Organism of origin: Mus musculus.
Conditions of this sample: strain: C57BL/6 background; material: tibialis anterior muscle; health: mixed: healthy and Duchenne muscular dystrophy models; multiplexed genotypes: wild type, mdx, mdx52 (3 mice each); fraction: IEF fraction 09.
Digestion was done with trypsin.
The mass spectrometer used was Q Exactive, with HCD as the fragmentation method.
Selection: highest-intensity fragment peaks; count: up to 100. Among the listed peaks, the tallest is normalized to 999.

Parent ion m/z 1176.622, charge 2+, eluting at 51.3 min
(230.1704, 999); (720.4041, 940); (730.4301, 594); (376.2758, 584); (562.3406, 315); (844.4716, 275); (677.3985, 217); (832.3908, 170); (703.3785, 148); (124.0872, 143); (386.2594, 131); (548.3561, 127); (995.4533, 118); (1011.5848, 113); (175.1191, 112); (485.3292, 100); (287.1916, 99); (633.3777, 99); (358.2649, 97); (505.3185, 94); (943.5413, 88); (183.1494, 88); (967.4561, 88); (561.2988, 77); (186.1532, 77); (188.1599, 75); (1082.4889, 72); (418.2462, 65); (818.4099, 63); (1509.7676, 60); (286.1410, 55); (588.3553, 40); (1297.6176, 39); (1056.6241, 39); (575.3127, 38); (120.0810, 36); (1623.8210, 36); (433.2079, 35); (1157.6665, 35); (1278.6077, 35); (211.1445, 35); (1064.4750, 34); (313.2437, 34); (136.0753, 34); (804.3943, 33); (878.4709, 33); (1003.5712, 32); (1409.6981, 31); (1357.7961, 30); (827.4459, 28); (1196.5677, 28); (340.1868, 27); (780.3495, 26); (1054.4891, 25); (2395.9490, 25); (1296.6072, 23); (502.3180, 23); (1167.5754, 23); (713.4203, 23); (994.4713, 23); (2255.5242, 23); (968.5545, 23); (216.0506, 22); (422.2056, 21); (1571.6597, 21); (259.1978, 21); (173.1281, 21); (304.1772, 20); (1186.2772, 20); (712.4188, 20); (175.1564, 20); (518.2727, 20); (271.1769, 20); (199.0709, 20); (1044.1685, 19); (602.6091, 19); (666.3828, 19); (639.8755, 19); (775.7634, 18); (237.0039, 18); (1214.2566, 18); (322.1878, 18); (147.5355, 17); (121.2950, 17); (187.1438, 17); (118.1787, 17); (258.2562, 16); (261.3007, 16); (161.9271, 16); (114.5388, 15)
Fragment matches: 230.17 cleaved tag; 730.43 y5; 376.28 y1; 562.34 y3; 844.47 y6; 832.39 b5; 995.45 b6; 633.38 y4; 358.26 y1-H2O; 505.32 y2; 943.54 y7; 967.46 a6; 1082.49 b7; 1056.62 y8; 1157.67 y9; 1278.61 b9-H2O; 1064.48 b7-H2O; 136.08 immonium Y; 804.39 a5; 1409.70 b10; 1357.80 y11; 827.45 y6-NH3; 1054.49 a7; 1296.61 b9; 712.42 y5-H2O
Candidates, best first:
* (tmt)-DDSGK(succ)YSLTLVNPAGEK(tmt) (prob. 90%)
Modifications: a TMT 6/10/11-plex tag on the N-terminus, succinylation on K5 and a TMT 6/10/11-plex tag on K17
Share of listed intensity explained: 51%
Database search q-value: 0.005
Source protein: Titin (Ttn, A2ASS6)
Location: 20460-20476
Species: Mus musculus